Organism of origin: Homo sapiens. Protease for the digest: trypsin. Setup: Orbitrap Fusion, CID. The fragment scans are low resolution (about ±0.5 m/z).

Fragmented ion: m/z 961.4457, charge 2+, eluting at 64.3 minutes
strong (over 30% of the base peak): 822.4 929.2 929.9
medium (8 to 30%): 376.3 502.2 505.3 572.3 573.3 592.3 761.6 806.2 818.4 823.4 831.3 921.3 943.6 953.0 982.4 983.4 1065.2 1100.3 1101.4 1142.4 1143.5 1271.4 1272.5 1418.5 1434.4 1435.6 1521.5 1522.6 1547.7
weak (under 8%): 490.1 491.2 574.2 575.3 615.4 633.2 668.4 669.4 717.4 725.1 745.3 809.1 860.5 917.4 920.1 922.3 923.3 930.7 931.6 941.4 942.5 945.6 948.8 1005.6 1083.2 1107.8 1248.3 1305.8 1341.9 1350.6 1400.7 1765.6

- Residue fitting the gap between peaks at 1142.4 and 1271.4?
  The step is 129.0; glutamate (E) has residue mass 129.0 and matches it.

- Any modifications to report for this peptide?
  Yes (carbamidomethylation on C8, carbamidomethylation on C9 and a TMT 6/10/11-plex tag on K14).

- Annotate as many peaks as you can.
  376.3	y1
505.3	y2
668.4	y3
822.4	y5
982.4	y6
1142.4	y7
1271.4	y8
1521.5	y10
1100.3	b9
633.2	b6-H2O
923.3	b8-NH3

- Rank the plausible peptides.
  - STVISYEC(cam)C(cam)PGYEK(tmt) 99%